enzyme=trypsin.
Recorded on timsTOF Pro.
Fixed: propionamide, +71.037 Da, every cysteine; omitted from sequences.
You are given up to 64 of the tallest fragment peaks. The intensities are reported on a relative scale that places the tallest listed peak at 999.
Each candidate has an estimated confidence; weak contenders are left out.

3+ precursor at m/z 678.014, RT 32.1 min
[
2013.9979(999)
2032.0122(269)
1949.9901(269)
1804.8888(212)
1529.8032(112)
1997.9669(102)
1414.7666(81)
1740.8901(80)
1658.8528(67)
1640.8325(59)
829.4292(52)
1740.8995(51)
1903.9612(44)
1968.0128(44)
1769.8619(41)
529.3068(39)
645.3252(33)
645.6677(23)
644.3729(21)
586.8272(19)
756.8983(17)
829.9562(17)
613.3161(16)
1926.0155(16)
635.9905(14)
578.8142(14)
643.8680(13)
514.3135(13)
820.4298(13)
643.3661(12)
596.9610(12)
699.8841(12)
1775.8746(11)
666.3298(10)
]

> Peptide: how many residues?
16 residues in total.

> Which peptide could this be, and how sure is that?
{"QVM[Oxidation]QDELDRKEEQVLR": "99%"}

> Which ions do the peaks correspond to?
2032.0122	precursor
1804.8888	y14
1529.8032	y12
1414.7666	y11
1740.8901	y14-CH4SO
1640.8325	y13-NH3
829.4292	y13++
1903.9612	y15
529.3068	y8++
644.3729	y5
586.8272	y9++
643.8680	y10++ M+1
820.4298	y13-H2O++
643.3661	y10++

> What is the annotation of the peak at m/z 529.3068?
m/z 529.3068, ion y8++, the last 8 residues (RKEEQVLR), charge 2+.

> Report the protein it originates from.
Unconventional myosin-Va (MYO5A, Q9Y4I1), residues 1170 to 1185.